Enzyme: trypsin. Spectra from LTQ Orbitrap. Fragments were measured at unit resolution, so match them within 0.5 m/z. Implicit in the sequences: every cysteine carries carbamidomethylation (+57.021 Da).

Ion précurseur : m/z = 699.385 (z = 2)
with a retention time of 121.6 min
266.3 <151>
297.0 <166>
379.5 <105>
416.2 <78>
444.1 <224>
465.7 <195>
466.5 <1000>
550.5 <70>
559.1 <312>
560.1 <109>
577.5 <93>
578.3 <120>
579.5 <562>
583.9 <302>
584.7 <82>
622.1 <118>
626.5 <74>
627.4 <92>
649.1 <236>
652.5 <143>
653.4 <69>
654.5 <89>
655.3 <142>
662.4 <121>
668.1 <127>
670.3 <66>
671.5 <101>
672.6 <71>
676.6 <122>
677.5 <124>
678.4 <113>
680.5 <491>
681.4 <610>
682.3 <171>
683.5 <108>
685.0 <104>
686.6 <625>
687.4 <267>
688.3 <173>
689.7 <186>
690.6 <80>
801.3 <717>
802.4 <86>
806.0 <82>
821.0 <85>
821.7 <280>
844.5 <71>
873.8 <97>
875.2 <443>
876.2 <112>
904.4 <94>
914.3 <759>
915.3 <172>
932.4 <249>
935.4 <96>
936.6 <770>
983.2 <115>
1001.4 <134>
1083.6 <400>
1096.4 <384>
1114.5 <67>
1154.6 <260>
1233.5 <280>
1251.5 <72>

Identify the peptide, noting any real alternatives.
- ENAFDEIISILK(+6.02) - 99%

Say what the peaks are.
466.5 (y(4)), 936.6 (y(8)), 801.3 (b(7)-H2O), 579.5 (y(5)), 1083.6 (y(9)), 559.1 (b(5)-H2O), 821.7 (y(7)), 1154.6 (y(10)), 932.4 (b(8)), 444.1 (b(4)-H2O), 297.0 (b(3)-H2O), 266.3 (y(2)), 1001.4 (b(9)-H2O), 379.5 (y(3)), 577.5 (b(5)), 802.4 (b(7)-H2O iso1), 1251.5 (y(11)-NH3), 1114.5 (b(10)-H2O)